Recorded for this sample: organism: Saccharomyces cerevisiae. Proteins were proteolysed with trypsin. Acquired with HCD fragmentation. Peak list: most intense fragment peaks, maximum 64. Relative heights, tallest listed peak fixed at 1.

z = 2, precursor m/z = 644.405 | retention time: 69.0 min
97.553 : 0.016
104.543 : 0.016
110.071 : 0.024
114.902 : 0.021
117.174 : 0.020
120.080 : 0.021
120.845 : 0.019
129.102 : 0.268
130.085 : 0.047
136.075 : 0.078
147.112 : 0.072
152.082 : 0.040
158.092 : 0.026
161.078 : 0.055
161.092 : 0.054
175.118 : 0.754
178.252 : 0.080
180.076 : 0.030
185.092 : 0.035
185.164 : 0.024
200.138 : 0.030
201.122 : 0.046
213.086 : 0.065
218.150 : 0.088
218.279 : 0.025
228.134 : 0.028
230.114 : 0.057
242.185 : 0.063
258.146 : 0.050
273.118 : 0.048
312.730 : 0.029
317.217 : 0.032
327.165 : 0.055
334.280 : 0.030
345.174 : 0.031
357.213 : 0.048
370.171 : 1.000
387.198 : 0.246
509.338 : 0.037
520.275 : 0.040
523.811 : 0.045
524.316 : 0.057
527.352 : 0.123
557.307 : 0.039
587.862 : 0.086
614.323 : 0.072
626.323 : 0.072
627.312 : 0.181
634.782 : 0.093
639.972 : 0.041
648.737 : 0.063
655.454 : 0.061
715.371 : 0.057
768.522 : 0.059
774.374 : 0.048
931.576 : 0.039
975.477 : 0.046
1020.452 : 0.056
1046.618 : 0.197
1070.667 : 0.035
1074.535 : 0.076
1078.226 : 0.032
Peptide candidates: {"LKDYLKPLVAK": "99%"}
Calculated mass: 1286.7962 Da; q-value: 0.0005; Observed mass: 1286.795 Da
Assignments: {"129.10": "y1-H2O", "1046.62": "y9", "527.35": "y5", "218.15": "y2", "587.86": "y10++", "136.08": "imm(Y)", "147.11": "y1", "242.19": "b2", "655.45": "y6", "768.52": "y7", "524.32": "y9++ isotope", "357.21": "b3", "130.09": "y1-NH3", "201.12": "y2-NH3", "523.81": "y9++", "520.28": "b4", "1070.67": "b9", "317.22": "y3", "200.14": "y2-H2O"}